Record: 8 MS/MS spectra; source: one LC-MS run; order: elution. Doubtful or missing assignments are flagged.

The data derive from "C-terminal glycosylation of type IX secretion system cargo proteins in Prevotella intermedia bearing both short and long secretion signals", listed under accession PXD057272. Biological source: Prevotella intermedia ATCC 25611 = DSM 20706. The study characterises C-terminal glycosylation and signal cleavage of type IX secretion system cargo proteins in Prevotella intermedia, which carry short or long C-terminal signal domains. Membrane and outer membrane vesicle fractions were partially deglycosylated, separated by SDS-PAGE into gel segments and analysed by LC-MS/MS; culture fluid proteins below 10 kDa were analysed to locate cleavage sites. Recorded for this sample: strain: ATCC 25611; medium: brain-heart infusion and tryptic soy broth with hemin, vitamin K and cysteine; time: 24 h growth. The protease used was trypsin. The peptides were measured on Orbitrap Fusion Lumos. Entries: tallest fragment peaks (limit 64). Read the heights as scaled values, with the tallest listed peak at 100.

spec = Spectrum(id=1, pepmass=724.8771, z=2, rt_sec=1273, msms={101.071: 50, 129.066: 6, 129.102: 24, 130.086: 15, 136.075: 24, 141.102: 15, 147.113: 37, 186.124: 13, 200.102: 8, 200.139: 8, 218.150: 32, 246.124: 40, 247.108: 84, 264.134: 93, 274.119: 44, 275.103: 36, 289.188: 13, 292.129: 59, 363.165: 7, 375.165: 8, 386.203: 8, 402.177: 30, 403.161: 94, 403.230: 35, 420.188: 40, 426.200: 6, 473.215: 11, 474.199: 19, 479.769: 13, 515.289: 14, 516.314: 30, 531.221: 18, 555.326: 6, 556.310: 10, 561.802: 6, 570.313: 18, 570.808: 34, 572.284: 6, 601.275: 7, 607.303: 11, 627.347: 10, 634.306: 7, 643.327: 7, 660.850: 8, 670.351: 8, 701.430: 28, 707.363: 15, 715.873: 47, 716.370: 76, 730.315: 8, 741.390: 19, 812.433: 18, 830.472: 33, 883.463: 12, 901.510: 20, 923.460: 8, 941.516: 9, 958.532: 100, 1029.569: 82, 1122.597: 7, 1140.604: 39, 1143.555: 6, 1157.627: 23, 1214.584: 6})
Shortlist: {"QYQAGAEK(+57.02)LNAAK": "75%"}
Identified fragments: 958.532 [y9] | 403.161 [b3-17] | 264.134 [a2] | 1029.569 [y10] | 716.370 [precursor-17(2+)] | 292.129 [b2] | 101.071 [a1] | 715.873 [precursor-18(2+)] | 274.119 [b2-18] | 420.188 [b3] | 1140.604 [y11-17] | 147.113 [y1] | 275.103 [b2-17] | 403.230 [y4] | 570.808 [y11-17(2+)] | 830.472 [y7] | 218.150 [y2] | 516.314 [y5] | 402.177 [b3-18] | 701.430 [y6] | 129.102 [y1-18] | 136.075 [imm. Y] | 1157.627 [y11] | 901.510 [y8] | 474.199 [b4-17] | 570.313 [y11-18(2+)] | 531.221 [b5-17] | 130.086 [y1-17] | 515.289 [y10(2+)] | 289.188 [y3] | 479.769 [y9(2+)] | 607.303 [b11-18(2+)] | 473.215 [b4-18] | 200.139 [y2-18] | 386.203 [y4-17] | 730.315 [b7-18] | 200.102 [internal-QA] | 660.850 [y12(2+)] | 601.275 [b6-18] | 363.165 [internal-YQA] | 129.066 [internal-AG] | 1214.584 [b11-17]

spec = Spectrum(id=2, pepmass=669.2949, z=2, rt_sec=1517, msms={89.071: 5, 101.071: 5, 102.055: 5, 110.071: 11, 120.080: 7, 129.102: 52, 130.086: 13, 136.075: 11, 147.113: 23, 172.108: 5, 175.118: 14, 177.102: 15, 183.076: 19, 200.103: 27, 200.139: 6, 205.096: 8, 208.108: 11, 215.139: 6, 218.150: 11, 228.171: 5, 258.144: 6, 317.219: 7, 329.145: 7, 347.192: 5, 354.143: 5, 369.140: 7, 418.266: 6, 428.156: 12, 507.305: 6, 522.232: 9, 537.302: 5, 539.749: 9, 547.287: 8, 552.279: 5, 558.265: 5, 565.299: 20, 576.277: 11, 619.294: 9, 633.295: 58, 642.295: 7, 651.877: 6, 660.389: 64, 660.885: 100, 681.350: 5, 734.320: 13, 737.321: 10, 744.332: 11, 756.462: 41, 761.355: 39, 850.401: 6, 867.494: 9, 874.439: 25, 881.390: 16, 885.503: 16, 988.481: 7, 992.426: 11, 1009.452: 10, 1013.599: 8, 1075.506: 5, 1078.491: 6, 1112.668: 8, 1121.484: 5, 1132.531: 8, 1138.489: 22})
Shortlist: {"AQEQFDEE(+14.02)EAK": "45%", "AQEQFDE(+14.02)EEAK": "45%"}
Identified fragments under the best match: 129.102 [y1-18] | 200.103 [b2] | 147.113 [y1] | 1138.489 [y9] | 183.076 [b2-17] | 881.390 [y7] | 130.086 [y1-17] | 734.320 [y6] | 218.150 [y2] | 992.426 [y8-17] | 1009.452 [y8] | 619.294 [y5] | 120.080 [imm. F] | 329.145 [b3] | 200.139 [y2-18] | 101.071 [imm. Q] | 347.192 [y3] | 172.108 [a2] | 102.055 [imm. E]

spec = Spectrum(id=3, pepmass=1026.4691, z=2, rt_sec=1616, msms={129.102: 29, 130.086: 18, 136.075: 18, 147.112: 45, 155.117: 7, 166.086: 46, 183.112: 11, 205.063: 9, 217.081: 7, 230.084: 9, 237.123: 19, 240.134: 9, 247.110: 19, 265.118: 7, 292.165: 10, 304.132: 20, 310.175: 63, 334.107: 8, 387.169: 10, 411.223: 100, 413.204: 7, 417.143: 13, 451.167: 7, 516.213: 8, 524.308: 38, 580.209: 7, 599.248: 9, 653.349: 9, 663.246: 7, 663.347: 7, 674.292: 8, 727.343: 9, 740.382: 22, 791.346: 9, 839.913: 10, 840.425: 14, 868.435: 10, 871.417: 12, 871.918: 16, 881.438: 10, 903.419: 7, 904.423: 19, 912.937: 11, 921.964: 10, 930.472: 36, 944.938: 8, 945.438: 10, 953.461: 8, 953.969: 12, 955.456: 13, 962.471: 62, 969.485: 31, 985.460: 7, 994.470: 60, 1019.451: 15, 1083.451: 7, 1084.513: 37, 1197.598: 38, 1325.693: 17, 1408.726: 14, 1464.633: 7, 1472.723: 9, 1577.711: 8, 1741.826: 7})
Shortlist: {"VMGM(+31.99)EM(+15.99)KLDTQSEITYK": "60%", "VM(+31.99)GMEM(+15.99)KLDTQSEITYK": "30%"}
Identified fragments under the best match: 411.223 [y3] | 310.175 [y2] | 994.470 [precursor-64(2+)] | 147.112 [y1] | 524.308 [y4] | 1197.598 [y10] | 1084.513 [y9] | 969.485 [y8] | 129.102 [y1-18] | 740.382 [y6] | 904.423 [b8-64] | 237.123 [internal-TY-28] | 130.086 [y1-17] | 136.075 [imm. Y] | 1325.693 [y11] | 1019.451 [b9-64] | 1408.726 [y12-64] | 292.165 [y2-18] | 868.435 [y7] | 653.349 [y5] | 791.346 [b7-64] | 1472.723 [y12] | 1577.711 [b14-64] | 451.167 [b4] | 1464.633 [b13-64] | 1083.451 [b9] | 663.246 [b6-64] | 217.081 [internal-DT] | 265.118 [internal-TY] | 663.347 [y11(2+)] | 580.209 [b5]

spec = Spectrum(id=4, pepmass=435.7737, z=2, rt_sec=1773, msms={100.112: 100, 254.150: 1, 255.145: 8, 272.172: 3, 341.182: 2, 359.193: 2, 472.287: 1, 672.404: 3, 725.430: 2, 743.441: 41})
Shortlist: {"SVIVLSPR": "65%"}
Identified fragments: 255.145 [y2-17] | 272.172 [y2] | 472.287 [y4]

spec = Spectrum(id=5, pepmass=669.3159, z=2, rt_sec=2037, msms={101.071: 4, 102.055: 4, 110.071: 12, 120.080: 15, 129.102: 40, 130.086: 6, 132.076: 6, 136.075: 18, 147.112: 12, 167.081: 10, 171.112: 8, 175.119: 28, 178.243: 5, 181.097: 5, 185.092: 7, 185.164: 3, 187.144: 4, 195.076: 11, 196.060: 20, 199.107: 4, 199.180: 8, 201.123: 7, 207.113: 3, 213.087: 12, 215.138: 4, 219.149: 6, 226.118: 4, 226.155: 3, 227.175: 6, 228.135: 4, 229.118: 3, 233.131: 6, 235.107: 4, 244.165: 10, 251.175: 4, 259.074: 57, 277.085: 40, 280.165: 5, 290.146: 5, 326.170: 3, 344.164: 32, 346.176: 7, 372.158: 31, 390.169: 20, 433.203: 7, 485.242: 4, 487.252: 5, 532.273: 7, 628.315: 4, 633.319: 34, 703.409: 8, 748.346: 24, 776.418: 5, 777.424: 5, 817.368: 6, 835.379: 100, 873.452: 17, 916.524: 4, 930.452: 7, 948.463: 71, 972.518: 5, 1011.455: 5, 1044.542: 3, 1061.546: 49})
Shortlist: {"EM(+15.99)ILSDTVE(+14.02)DR": "90%"}
Modifications: oxidation on M2 and methylation on E9
Error: -0.6 ppm
Identified fragments: 835.379 [y7] | 948.463 [y8] | 259.074 [b2-18] | 1061.546 [y9] | 277.085 [b2] | 633.319 [y5] | 372.158 [b3-18] | 175.119 [y1] | 748.346 [y6] | 390.169 [b3] | 213.087 [b2-64] | 199.180 [internal-IL-28] | 433.203 [y3] | 201.123 [internal-LS] | 930.452 [y8-18] | 532.273 [y4] | 817.368 [y7-18] | 227.175 [internal-IL] | 290.146 [y2] | 485.242 [b4-18] | 102.055 [a1] | 326.170 [b3-64]

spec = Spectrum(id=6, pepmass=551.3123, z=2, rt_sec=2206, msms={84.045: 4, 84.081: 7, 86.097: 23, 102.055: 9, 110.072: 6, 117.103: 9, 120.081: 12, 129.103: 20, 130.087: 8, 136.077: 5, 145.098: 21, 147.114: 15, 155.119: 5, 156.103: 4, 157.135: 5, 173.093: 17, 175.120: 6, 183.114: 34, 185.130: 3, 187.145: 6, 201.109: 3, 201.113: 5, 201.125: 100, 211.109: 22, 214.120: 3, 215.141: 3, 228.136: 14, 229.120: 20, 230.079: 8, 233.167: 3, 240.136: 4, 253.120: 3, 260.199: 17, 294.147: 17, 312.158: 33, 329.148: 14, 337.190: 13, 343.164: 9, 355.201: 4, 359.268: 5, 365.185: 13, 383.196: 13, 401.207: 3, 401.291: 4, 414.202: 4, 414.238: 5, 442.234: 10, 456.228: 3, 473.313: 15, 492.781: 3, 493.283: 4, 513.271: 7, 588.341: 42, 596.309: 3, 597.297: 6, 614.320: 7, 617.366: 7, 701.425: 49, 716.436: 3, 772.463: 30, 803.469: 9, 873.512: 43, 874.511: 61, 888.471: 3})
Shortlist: {"EVTAIDNVLK": "85%"}
Modifications: none
Error: +2.1 ppm
Identified fragments: 201.125 [a2] | 701.425 [y6] | 873.512 [y8] | 588.341 [y5] | 312.158 [b3-18] | 772.463 [y7] | 86.097 [imm. L/I] | 211.109 [b2-18] | 145.098 [internal-TA-28] | 229.120 [b2] | 129.103 [y1-18] | 260.199 [y2] | 173.093 [internal-TA] | 473.313 [y4] | 147.114 [y1] | 329.148 [internal-DNV] | 383.196 [b4-18] | 442.234 [internal-IDNV] | 102.055 [a1] | 343.164 [internal-IDN] | 230.079 [internal-DN] | 130.087 [y1-17] | 84.081 [imm. K-17] | 359.268 [y3] | 157.135 [internal-AI-28] | 84.045 [imm. E-18] | 414.202 [internal-AIDN] | 214.120 [internal-NV] | 185.130 [internal-AI] | 401.207 [b4]

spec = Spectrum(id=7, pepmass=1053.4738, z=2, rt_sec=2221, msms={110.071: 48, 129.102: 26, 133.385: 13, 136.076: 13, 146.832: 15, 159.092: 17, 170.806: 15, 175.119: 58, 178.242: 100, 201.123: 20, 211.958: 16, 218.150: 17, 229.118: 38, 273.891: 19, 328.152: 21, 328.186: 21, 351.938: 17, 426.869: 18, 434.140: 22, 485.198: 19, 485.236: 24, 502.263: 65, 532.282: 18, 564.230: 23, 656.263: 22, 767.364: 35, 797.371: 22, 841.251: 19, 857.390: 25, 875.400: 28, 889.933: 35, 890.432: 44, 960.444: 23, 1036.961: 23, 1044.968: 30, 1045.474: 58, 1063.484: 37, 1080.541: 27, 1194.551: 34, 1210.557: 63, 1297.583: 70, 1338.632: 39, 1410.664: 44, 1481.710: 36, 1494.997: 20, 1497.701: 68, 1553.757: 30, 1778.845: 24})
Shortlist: {"WNNGHSLSFSTW(+15.99)GNPTER": "70%"}
Identified fragments: 1297.583 [y11] | 1497.701 [y13] | 502.263 [y4] | 1210.557 [y10] | 1045.474 [y9-18] | 175.119 [y1] | 110.071 [imm. H] | 1410.664 [y12] | 1063.484 [y9] | 1044.968 [precursor-17(2+)] | 875.400 [y7] | 857.390 [y7-18] | 485.236 [y4-17] | 960.444 [y17(2+)] | 328.152 [internal-PTE] | 201.123 [internal-SL] | 159.092 [imm. W]

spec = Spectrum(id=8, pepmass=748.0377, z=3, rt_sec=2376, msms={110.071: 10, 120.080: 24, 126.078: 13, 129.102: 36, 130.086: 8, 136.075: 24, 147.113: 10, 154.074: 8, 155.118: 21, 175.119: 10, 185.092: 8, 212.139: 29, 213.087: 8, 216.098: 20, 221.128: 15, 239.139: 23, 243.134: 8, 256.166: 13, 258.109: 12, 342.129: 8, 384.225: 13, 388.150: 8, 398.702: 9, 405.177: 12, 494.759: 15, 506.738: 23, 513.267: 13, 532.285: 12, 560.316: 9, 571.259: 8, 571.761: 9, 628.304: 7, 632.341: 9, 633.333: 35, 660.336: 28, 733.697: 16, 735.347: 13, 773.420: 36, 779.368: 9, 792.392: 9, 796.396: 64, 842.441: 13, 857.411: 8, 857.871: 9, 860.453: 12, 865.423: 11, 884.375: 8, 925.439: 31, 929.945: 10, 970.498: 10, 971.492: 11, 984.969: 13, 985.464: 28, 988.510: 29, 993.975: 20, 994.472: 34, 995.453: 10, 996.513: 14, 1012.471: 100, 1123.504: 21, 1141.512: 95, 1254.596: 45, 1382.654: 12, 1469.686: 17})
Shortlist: {"(+26.02)-TKQEFLSQIESEYTNRDK": "85%"}
Modifications: an acetaldehyde adduct on the N-terminus
Error: -0.0 ppm
Identified fragments: 1012.471 [y8] | 1141.512 [y9] | 796.396 [y6] | 1254.596 [y10] | 129.102 [y1-18] | 773.420 [b6] | 633.333 [y5] | 994.472 [y16(2+) iso1] | 925.439 [y7] | 988.510 [b8] | 985.464 [y16-17(2+)] | 660.336 [b5] | 120.080 [imm. F] | 136.075 [imm. Y] | 239.139 [b2-17] | 506.738 [y8(2+)] | 1123.504 [y9-18] | 216.098 [internal-SQ] | 993.975 [y16(2+)] | 1469.686 [y12] | 494.759 [b8(2+)] | 384.225 [b3] | 984.969 [y16-18(2+)] | 256.166 [b2] | 513.267 [b4] | 735.347 [y12(2+)] | 842.441 [b7-18] | 405.177 [internal-QEF] | 532.285 [y4] | 1382.654 [y11] | 860.453 [b7] | 258.109 [internal-QE] | 971.492 [b8-17] | 865.423 [y14(2+)] | 929.945 [y15(2+)] | 995.453 [y8-17] | 970.498 [b8-18] | 147.113 [y1] | 779.368 [y6-17] | 398.702 [y6(2+)] | 571.761 [y9(2+) iso1] | 632.341 [a5] | 243.134 [internal-IE] | 130.086 [y1-17] | 571.259 [y9(2+)]